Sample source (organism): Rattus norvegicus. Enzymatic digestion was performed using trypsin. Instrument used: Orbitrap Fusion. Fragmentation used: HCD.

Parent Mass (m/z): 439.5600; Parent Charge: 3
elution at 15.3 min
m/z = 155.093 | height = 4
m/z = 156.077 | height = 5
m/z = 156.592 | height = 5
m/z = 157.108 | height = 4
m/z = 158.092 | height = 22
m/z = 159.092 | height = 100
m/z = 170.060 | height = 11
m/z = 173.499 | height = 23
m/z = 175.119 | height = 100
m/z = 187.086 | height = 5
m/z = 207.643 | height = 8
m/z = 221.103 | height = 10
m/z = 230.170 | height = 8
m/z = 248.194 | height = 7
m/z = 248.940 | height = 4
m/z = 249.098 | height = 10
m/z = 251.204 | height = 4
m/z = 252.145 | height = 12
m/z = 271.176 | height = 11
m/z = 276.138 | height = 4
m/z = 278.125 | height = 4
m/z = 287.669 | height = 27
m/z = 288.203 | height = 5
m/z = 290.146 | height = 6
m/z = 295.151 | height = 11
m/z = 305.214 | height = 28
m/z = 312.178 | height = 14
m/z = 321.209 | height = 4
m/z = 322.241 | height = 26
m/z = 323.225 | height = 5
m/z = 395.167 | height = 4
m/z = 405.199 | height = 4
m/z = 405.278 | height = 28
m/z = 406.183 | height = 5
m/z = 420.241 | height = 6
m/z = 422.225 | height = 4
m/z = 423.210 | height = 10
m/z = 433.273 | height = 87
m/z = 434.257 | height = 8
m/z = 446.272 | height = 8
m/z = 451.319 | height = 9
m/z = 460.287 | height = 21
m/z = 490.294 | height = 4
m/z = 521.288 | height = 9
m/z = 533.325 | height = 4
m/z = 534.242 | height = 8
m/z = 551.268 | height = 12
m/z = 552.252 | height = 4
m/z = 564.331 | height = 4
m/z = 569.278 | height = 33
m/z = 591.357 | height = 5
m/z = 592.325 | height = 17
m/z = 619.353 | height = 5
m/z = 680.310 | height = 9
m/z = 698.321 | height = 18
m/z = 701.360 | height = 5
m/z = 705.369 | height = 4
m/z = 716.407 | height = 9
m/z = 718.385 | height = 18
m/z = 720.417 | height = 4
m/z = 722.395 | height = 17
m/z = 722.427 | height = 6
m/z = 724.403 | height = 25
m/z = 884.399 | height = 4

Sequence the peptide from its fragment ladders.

Precursor m/z 439.5600 at 3+ works out to 1315.658 Da neutral mass.

Reading the y ions from the C-terminus, with water plus a proton (19.018) as the start:
y1 175.119: +156.101 = R
y2 312.178: +137.059 = H
y4 569.278: +257.100 = a mass that would fit A + W, or C(+57.02) + P, or E + Q
y5 698.321: +129.043 = E
y6 884.399: +186.078 = W
Delta mass, final y ion to intact peptide (MH+): 432.27 = Q with the terminal +304.21

b-ion ladder, read starting at the N-terminus, from a single proton (1.007):
b1 433.273: +432.266 = Q with the terminal +304.21
b2 619.353: +186.080 = W

These steps get as far as (tmtpro)-QWE[257.100]HR, leaving the gaps open.

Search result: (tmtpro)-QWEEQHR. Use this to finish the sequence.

257.100 = EQ (calculated 257.101)
Peptide mass: 1315.659 Da (calculated).

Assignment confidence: 0.95
What each peak is:
156.592,y2++
157.108,y1-H2O
158.092,y1-NH3
159.092,W immonium
175.119,y1
276.138,y4-H2O++
295.151,y2-NH3
305.214,cleaved tag
312.178,y2
395.167,EQH internal
405.278,a1
422.225,y3-H2O
423.210,y3-NH3
433.273,b1
551.268,y4-H2O
552.252,y4-NH3
569.278,y4
591.357,a2
619.353,b2
680.310,y5-H2O
698.321,y5
884.399,y6